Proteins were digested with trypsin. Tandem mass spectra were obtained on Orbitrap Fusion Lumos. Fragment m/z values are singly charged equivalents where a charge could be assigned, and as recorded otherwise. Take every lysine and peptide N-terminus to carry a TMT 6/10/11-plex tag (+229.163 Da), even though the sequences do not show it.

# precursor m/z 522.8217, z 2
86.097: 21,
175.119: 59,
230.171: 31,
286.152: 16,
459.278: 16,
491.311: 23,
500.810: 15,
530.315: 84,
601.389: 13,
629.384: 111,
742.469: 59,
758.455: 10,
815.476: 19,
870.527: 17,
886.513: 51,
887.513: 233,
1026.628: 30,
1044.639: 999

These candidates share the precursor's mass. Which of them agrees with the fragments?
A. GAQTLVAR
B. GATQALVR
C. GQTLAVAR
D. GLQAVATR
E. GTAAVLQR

Answer: E, GTAAVLQR.

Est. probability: 99%
Peak labels:
175.119  y1
758.455  y7
459.278  b3
530.315  b4
629.384  b5
742.469  b6
870.527  b7
286.152  y2-NH3
601.389  a5
1044.639  parent
86.097  imm(L/I)
230.171  cleaved tag